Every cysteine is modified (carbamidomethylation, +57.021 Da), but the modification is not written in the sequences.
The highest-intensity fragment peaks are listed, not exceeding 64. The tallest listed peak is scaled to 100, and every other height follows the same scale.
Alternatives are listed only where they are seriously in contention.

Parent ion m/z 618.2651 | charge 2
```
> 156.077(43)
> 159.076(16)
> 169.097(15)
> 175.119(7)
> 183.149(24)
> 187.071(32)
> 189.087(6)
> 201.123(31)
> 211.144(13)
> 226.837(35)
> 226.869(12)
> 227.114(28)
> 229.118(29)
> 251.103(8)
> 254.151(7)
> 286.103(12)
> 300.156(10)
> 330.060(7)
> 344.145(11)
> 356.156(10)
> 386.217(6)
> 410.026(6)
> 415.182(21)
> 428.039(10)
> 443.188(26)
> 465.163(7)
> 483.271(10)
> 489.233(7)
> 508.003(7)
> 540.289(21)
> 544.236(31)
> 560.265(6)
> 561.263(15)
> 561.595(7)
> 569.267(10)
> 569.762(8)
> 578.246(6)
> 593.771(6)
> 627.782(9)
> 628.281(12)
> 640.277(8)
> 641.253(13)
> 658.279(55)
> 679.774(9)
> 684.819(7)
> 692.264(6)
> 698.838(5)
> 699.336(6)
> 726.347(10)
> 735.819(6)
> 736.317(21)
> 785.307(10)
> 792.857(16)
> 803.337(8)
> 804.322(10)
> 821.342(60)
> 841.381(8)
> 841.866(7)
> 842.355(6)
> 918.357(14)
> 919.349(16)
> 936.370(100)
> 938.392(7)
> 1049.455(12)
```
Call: ADIDYNTSEAH
Confidence in the match: near certain, 99%
Modifications: none
Calculated monoisotopic mass: 1234.5102 Da
Intensity explained: 59%
Bonds covered: 9 of 10
From protein: Small ribosomal subunit protein uS3 (rpsC, P0A7V5)
Position in protein: 180-190
Neutral mass: 1234.516 Da
Peptide ends: one end was not made by the enzyme
Order taken from the database: A1-D2
Fragment annotation:
```
> 156.077(43) [y1]
> 159.076(16) [a2]
> 169.097(15) [unassigned]
> 175.119(7) [unassigned]
> 183.149(24) [unassigned]
> 187.071(32) [b2]
> 189.087(6) [int TS]
> 201.123(31) [int DI-CO]
> 211.144(13) [unassigned]
> 226.837(35) [unassigned]
> 226.869(12) [unassigned]
> 227.114(28) [y2]
> 229.118(29) [int DI]
> 251.103(8) [unassigned]
> 254.151(7) [unassigned]
> 286.103(12) [unassigned]
> 300.156(10) [b3]
> 330.060(7) [unassigned]
> 344.145(11) [int DID]
> 356.156(10) [y3]
> 386.217(6) [unassigned]
> 410.026(6) [unassigned]
> 415.182(21) [b4]
> 428.039(10) [unassigned]
> 443.188(26) [y4]
> 465.163(7) [unassigned]
> 483.271(10) [unassigned]
> 489.233(7) [unassigned]
> 508.003(7) [unassigned]
> 540.289(21) [unassigned]
> 544.236(31) [y5]
> 560.265(6) [unassigned]
> 561.263(15) [unassigned]
> 561.595(7) [unassigned]
> 569.267(10) [unassigned]
> 569.762(8) [unassigned]
> 578.246(6) [b5]
> 593.771(6) [unassigned]
> 627.782(9) [unassigned]
> 628.281(12) [unassigned]
> 640.277(8) [unassigned]
> 641.253(13) [y6-NH3]
> 658.279(55) [y6]
> 679.774(9) [unassigned]
> 684.819(7) [unassigned]
> 692.264(6) [unassigned]
> 698.838(5) [unassigned]
> 699.336(6) [unassigned]
> 726.347(10) [unassigned]
> 735.819(6) [unassigned]
> 736.317(21) [unassigned]
> 785.307(10) [unassigned]
> 792.857(16) [unassigned]
> 803.337(8) [y7-H2O]
> 804.322(10) [y7-NH3]
> 821.342(60) [y7]
> 841.381(8) [unassigned]
> 841.866(7) [unassigned]
> 842.355(6) [unassigned]
> 918.357(14) [y8-H2O]
> 919.349(16) [y8-NH3]
> 936.370(100) [y8]
> 938.392(7) [unassigned]
> 1049.455(12) [y9]
```

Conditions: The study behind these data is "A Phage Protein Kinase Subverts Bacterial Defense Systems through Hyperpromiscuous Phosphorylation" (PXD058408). Sample source (organism): Escherichia coli. Cells were lysed in guanidinium buffer, proteins precipitated on filter plates and digested with trypsin, and phosphopeptides enriched with Fe-NTA beads. Conditions of this sample: material: cells. Protein cleavage by trypsin. The data were collected using HCD fragmentation.